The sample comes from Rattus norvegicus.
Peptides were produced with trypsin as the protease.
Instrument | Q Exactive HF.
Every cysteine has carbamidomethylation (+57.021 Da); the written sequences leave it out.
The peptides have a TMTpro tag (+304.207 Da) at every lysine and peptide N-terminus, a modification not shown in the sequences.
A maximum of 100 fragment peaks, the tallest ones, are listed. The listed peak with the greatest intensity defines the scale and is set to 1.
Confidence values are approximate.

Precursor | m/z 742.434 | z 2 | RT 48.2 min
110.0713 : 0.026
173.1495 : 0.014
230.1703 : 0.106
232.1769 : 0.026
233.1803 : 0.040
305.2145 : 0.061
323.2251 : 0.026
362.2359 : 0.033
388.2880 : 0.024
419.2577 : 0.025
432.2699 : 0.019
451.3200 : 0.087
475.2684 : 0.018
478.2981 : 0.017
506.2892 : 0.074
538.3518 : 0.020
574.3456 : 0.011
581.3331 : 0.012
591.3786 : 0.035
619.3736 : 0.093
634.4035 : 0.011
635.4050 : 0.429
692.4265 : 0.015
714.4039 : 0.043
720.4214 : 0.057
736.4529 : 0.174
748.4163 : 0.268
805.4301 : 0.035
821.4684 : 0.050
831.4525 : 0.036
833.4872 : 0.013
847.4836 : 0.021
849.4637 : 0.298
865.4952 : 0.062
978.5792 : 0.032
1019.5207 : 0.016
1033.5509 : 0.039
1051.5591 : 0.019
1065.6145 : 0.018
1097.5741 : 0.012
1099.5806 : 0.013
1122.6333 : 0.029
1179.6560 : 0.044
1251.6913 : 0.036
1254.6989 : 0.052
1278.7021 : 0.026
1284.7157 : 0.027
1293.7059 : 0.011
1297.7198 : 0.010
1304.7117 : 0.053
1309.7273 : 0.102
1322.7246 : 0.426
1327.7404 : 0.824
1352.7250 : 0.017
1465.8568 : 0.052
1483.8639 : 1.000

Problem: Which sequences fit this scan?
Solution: GGSLETPSK (high, 99%)

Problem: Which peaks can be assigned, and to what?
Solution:
1483.8639 precursor
635.4050 y3
849.4637 b6
748.4163 b5
736.4529 y4
619.3736 b4
451.3200 y1
506.2892 b3
865.4952 y5
305.2145 whole tag
720.4214 a5
821.4684 a6
1033.5509 b8
831.4525 b6-H2O
591.3786 a4
362.2359 b1
978.5792 y6
1122.6333 y8
419.2577 b2
847.4836 y5-H2O
538.3518 y2
1065.6145 y7
478.2981 a3

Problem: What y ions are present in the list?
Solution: y1, y2, y3, y4, y5, y6, y7 and y8.

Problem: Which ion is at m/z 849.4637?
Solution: The annotation at m/z 849.4637 is b6, which stands for the first 6 residues (GGSLET), charge 1+.

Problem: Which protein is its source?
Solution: Immunoglobulin-like domain containing receptor 2 (Ildr2, D3ZGJ1), residues 560 to 568; the same sequence is also encoded elsewhere (other genes: 1).

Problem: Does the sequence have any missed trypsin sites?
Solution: Count: 0.